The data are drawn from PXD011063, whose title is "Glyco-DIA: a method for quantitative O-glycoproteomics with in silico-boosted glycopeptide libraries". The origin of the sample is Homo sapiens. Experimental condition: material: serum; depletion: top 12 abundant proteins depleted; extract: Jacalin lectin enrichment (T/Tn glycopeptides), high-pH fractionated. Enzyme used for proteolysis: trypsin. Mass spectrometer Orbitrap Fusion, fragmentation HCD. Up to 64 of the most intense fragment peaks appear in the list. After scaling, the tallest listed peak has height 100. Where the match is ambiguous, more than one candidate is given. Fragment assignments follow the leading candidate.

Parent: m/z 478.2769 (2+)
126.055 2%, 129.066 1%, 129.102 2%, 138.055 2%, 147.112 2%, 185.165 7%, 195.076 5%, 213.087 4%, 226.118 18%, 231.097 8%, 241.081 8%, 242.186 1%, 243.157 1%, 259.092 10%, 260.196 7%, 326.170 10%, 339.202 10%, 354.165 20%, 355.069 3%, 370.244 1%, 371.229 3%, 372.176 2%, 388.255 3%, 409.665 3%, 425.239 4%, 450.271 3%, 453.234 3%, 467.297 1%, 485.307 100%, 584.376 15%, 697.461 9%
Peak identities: {"y1": 147.112, "y2": 260.196, "y3": 388.255, "y4": 485.307, "y4 2+": 243.157, "y5": 584.376, "y6": 697.461, "b2": 259.092, "b3": 372.176, "y1-H2O": 129.102, "y2-H2O": 242.186, "y3-H2O": 370.244, "y3-NH3": 371.229, "y4-H2O": 467.297, "b2-H2O": 241.081, "b3-H2O": 354.165, "b4-H2O": 453.234, "a2": 231.097, "internal PQ": 226.118, "internal PQI": 339.202}
Call: EEIVPQIK (99%)
Modified residues: none | Chemical formula: C43H74N10O14 | Theoretical neutral mass: 954.5386 Da | Error: +0.7 ppm | Share of listed intensity explained: 84% | Neutral mass: 954.539 Da | Stretches of unproven order: none